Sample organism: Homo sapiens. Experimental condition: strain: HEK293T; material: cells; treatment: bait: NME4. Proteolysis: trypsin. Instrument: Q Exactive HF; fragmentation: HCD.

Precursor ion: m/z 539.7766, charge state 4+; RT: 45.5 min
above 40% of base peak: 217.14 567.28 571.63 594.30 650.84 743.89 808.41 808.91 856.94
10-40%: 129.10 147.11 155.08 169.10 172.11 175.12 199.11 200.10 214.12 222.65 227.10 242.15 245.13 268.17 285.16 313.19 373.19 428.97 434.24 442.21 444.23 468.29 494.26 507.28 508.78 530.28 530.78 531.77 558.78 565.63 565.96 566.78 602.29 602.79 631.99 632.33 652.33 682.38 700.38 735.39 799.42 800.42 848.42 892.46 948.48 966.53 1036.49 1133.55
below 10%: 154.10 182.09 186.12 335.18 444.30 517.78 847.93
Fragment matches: int(AP) (169.10), y_1 (175.12), int(PE-CO) (199.11), int(QA) (200.10), a_2 (217.14), y_3²⁺ (222.65), int(PE) (227.10), int(LQ) (242.15), b_2 (245.13), int(LQA) (313.19), b_3 (373.19), b_4 (444.23), y_3 (444.30), y_7²⁺ (494.26), y_8²⁺ (558.78), y_14³⁺ (571.63), y_9²⁺ (594.30), y_10²⁺ (650.84), y_11²⁺ (700.38), y_12²⁺ (743.89), y_13²⁺ (808.41), y_13²⁺ 13C (808.91), y_14-H2O²⁺ (847.93), y_14-NH3²⁺ (848.42), y_14²⁺ (856.94), y_15²⁺ (892.46)
Possible identities:
1. MLQAPESVLAEHYQDLRR	99%
Mods: none
Formula: C93H150N28O29S
Calculated mass: 2155.0844 Da
Error: -3.3 ppm
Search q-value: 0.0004
Source protein: Nucleoside diphosphate kinase, mitochondrial (NME4, O00746)
Precursor neutral mass: 2155.077 Da
Residues whose order the peaks leave open: M1-L2, H12-D15, L16-R17